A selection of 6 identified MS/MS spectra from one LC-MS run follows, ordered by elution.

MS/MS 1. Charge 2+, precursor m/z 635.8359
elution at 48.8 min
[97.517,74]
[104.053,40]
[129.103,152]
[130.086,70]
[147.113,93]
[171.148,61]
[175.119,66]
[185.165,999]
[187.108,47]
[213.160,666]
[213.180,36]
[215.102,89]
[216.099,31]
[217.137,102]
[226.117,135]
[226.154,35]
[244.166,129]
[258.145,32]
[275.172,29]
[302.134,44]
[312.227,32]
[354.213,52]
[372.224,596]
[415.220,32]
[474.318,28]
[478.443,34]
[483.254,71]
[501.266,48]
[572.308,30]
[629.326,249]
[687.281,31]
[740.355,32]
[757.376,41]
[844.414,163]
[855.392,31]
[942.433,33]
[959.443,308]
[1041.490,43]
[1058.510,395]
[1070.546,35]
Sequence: LVVDSQGAEPQK [99%]
Modifications: none; Chemical formula: C54H91N15O20; Explained intensity: 85%; Backbone bonds with an ion: 10 of 11; Neutral mass: 1269.657 Da
Peaks accounted for: 185.165 -> a2, 213.160 -> b2, 372.224 -> y3, 1058.510 -> y10, 959.443 -> y9, 629.326 -> y6, 844.414 -> y8, 129.103 -> y1-H2O, 226.117 -> int. PQ, 147.113 -> y1, 215.102 -> int. VD, 483.254 -> y4-H2O, 130.086 -> y1-NH3, 354.213 -> y3-H2O, 501.266 -> y4, 187.108 -> int. VD-CO, 302.134 -> int. VDS, 1041.490 -> y10-NH3, 757.376 -> y7, 312.227 -> b3, 258.145 -> y2-NH3, 740.355 -> y7-NH3, 216.099 -> int. SQ, 572.308 -> y5, 275.172 -> y2

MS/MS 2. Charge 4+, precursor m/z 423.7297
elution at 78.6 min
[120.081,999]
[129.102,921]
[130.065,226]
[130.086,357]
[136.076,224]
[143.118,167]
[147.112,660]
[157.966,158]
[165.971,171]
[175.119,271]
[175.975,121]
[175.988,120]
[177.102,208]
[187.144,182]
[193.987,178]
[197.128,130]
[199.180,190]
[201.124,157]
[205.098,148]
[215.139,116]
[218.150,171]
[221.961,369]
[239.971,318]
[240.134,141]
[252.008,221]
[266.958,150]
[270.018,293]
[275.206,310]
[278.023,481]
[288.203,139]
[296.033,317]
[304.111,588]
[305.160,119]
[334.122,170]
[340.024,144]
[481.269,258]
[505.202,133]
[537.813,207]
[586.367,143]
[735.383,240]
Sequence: AGGFGDILTDQKVDKK [90%]
Modifications: none; Chemical formula: C74H122N20O25; Explained intensity: 36%; Backbone bonds with an ion: 5 of 15; Protein's organism: Arabidopsis thaliana; Neutral mass: 1690.890 Da
Peaks accounted for: 120.081 -> imm(F), 129.102 -> y1-H2O, 147.112 -> y1, 130.086 -> y1-NH3, 275.206 -> y2, 481.269 -> y8^2, 537.813 -> y9^2, 505.202 -> b6

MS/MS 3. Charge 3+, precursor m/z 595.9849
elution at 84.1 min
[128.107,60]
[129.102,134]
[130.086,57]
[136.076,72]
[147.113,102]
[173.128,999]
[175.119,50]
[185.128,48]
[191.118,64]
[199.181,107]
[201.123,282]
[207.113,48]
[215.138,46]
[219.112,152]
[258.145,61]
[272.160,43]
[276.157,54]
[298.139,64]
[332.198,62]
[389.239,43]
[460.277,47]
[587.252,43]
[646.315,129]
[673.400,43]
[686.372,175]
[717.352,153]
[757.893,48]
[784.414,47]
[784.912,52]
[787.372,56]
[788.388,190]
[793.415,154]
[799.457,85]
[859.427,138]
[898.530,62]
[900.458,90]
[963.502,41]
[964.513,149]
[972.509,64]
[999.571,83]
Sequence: TVAYTNHTVLPEALEK [99%]
Modifications: none; Chemical formula: C80H128N20O26; Explained intensity: 63%; Backbone bonds with an ion: 10 of 15; Neutral mass: 1784.933 Da
Peaks accounted for: 173.128 -> a2, 201.123 -> b2, 686.372 -> y6, 793.415 -> y14^2, 129.102 -> y1-H2O, 147.113 -> y1, 799.457 -> y7, 999.571 -> y9, 136.076 -> imm(Y), 298.139 -> int. PEA, 898.530 -> y8, 258.145 -> y2-H2O, 130.086 -> y1-NH3, 787.372 -> b7, 276.157 -> y2, 784.912 -> y14-H2O^2 isotope, 185.128 -> int. AL, 757.893 -> y13^2, 460.277 -> y4, 784.414 -> y14-H2O^2, 272.160 -> b3, 389.239 -> y3

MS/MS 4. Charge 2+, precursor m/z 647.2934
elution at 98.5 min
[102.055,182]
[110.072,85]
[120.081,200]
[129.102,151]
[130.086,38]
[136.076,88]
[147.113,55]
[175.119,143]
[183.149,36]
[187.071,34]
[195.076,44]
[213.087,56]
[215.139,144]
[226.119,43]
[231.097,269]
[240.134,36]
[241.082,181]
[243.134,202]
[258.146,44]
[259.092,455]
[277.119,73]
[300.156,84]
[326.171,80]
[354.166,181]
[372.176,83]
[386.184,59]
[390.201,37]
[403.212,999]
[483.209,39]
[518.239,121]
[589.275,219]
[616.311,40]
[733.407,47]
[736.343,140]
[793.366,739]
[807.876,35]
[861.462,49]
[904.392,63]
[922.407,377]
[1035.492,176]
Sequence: EELEGFADPMR [99%]
Modifications: none; Chemical formula: C55H84N14O20S; Explained intensity: 84%; Backbone bonds with an ion: 8 of 10; Neutral mass: 1292.572 Da
Peaks accounted for: 403.212 -> y3, 793.366 -> y7, 259.092 -> b2, 922.407 -> y8, 231.097 -> a2, 589.275 -> y5, 243.134 -> int. EL, 120.081 -> imm(F), 102.055 -> a1, 354.166 -> b3-H2O, 241.082 -> b2-H2O, 1035.492 -> y9, 215.139 -> int. EL-CO, 175.119 -> y1, 736.343 -> y6, 518.239 -> y4, 300.156 -> int. LEG, 372.176 -> b3, 904.392 -> y8-H2O, 386.184 -> y3-NH3, 213.087 -> int. DP, 483.209 -> b4-H2O, 187.071 -> int. EG

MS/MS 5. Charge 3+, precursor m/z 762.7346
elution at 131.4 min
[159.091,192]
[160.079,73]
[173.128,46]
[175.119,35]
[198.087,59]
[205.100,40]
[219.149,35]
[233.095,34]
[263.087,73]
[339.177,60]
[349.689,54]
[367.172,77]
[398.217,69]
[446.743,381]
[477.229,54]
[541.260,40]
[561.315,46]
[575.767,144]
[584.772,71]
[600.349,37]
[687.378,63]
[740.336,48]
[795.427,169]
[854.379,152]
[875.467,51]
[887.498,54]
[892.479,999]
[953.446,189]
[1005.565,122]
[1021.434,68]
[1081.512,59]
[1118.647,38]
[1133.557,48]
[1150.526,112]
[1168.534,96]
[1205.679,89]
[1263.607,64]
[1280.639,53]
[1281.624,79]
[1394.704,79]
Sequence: ASAHPFENVQSLLPPHSWLR [99%]
Modifications: none; Chemical formula: C105H156N30O28; Explained intensity: 83%; Backbone bonds with an ion: 12 of 19; Neutral mass: 2285.182 Da
Peaks accounted for: 892.479 -> y7, 446.743 -> y7^2, 159.091 -> imm(W), 953.446 -> b9, 795.427 -> y6, 854.379 -> b8, 575.767 -> b11-H2O^2, 1005.565 -> y8, 1150.526 -> b11-H2O, 1168.534 -> b11, 1205.679 -> y10, 1394.704 -> b13, 1281.624 -> b12, 367.172 -> b4, 584.772 -> b11^2, 398.217 -> y6^2, 1263.607 -> b12-H2O, 339.177 -> a4, 1081.512 -> b10, 477.229 -> b9^2, 349.689 -> y5^2, 740.336 -> b7, 561.315 -> y4, 541.260 -> b10^2, 1118.647 -> y9, 175.119 -> y1

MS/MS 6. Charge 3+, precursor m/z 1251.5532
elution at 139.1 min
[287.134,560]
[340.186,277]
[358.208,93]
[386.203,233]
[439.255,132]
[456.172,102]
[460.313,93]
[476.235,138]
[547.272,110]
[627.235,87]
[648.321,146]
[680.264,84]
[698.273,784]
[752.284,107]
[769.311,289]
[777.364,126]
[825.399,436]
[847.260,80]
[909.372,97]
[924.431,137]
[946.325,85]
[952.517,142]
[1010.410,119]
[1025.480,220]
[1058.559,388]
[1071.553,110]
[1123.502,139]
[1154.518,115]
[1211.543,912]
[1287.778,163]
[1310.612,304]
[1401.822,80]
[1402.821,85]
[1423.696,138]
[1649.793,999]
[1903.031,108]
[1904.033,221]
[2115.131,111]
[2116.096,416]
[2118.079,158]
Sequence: QASGEGNAASATIQEEDDDDVPELVGETFETAAEEK [90%]
Modifications: none; Chemical formula: C154H238N40O69; Explained intensity: 66%; Backbone bonds with an ion: 12 of 35; Neutral mass: 3751.638 Da
Peaks accounted for: 1649.793 -> y15, 1211.543 -> y11, 698.273 -> b8-NH3, 287.134 -> b3, 825.399 -> y15^2, 1310.612 -> y12, 769.311 -> b9-NH3, 340.186 -> int. PEL, 1025.480 -> y9, 648.321 -> y6, 476.235 -> y4, 1423.696 -> y13, 924.431 -> y8, 439.255 -> int. VPEL, 777.364 -> y7, 1154.518 -> y10, 547.272 -> y5, 456.172 -> b5-NH3, 627.235 -> b7-NH3

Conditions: The sample originates from Arabidopsis thaliana. Proteins were digested with trypsin. The mass spectrometer used for acquisition was Q Exactive Plus.